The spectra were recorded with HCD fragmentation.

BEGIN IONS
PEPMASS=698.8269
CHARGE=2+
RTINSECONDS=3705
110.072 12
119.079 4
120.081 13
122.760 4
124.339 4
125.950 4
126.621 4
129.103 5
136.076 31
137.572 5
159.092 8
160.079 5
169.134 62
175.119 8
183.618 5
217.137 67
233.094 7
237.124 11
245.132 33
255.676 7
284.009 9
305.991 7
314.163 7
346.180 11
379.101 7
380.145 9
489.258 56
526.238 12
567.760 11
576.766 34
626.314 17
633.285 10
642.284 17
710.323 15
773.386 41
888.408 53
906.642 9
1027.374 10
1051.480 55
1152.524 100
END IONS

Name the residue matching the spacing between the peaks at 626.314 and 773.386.
The two peaks differ by 147.072; this matches phenylalanine (F), residue mass 147.068.

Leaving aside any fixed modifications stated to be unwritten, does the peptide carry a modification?
Negative.

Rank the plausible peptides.
1. IMTYDFHGAWR (99%)

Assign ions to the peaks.
110.072: imm H | 120.081: imm F | 136.076: imm Y | 159.092: imm W | 175.119: y1 | 217.137: a2 | 233.094: MT internal | 245.132: b2 | 346.180: b3 | 380.145: TYD internal | 489.258: y4 | 526.238: y8++ | 567.760: y9-H2O++ | 576.766: y9++ | 626.314: y5 | 633.285: y10-H2O++ | 642.284: y10++ | 773.386: y6 | 888.408: y7 | 1051.480: y8 | 1152.524: y9

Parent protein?
Chitinase-3-like protein 1 (CHI3L1, P36222), residues 203 to 213.

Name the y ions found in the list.
y1, y4, y5, y6, y7, y8, y9 and y10.

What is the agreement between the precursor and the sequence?
The calculated m/z equals 698.8270; accordingly, the error equals -0.1 ppm.